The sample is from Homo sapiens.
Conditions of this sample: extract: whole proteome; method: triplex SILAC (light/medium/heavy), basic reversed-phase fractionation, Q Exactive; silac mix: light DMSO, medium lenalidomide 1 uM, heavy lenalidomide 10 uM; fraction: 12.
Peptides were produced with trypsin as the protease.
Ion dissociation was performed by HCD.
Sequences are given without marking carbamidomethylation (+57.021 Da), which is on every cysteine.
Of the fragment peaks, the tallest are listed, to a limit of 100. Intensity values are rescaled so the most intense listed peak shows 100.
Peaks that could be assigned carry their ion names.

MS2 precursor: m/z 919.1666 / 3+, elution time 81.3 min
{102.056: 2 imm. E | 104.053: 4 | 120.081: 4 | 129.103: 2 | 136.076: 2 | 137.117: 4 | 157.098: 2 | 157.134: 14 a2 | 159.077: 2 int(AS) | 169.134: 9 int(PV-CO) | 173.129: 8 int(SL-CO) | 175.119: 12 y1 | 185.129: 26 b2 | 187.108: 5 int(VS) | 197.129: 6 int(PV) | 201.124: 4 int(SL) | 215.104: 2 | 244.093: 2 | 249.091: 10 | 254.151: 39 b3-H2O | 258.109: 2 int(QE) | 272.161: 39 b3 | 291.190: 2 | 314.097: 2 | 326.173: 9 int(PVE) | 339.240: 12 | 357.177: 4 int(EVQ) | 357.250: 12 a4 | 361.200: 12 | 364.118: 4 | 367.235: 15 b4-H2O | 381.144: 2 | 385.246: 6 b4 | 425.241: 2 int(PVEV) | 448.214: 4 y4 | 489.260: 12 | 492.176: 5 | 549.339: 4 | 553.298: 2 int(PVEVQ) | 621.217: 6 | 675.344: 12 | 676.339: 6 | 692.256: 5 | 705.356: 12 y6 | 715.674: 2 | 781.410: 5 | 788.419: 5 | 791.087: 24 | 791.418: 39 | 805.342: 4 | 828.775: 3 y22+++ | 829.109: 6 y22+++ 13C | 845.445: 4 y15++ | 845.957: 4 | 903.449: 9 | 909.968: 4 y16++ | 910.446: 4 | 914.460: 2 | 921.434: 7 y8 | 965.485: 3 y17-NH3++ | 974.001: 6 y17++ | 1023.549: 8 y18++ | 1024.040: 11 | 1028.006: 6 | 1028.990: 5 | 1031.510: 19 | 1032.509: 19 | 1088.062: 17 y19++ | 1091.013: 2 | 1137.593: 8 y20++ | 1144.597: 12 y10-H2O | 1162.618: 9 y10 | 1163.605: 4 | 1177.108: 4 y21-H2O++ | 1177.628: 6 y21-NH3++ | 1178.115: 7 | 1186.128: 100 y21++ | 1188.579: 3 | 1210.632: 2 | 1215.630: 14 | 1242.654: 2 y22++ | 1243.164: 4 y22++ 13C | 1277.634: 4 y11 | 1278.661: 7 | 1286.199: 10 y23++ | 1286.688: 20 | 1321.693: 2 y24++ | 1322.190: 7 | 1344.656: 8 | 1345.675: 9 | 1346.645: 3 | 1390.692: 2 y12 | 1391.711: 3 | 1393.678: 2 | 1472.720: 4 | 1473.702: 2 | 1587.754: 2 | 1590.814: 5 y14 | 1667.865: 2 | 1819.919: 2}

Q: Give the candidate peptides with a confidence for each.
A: IASLPVEVQEVSLLDKITDKESGER - 99%